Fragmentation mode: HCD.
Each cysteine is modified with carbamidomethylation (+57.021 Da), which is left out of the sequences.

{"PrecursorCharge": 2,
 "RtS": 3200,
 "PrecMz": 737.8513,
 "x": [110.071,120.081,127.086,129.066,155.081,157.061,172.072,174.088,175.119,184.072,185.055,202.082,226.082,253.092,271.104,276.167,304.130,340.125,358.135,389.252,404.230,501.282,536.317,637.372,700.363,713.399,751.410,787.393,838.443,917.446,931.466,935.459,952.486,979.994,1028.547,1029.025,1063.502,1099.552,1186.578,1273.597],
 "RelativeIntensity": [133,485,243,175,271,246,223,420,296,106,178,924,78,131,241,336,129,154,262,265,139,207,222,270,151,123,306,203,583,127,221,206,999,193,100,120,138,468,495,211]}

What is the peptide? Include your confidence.
NSSSFNSNTFLTR
Probability: 99%

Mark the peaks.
[(120.08, "Imm-F"), (174.09, "a(2)"), (175.12, "y(1)"), (184.07, "b(2)-H2O"), (185.06, "b(2)-NH3"), (202.08, "b(2)"), (271.10, "b(3)-H2O"), (276.17, "y(2)"), (358.14, "b(4)-H2O"), (389.25, "y(3)"), (536.32, "y(4)"), (637.37, "y(5)"), (751.41, "y(6)"), (838.44, "y(7)"), (935.46, "y(8)-NH3"), (952.49, "y(8)"), (1099.55, "y(9)"), (1186.58, "y(10)")]

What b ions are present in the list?
b2.

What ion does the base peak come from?
The signal at m/z 952.486 is annotated y(8): the last 8 residues (NSNTFLTR), charge 1+.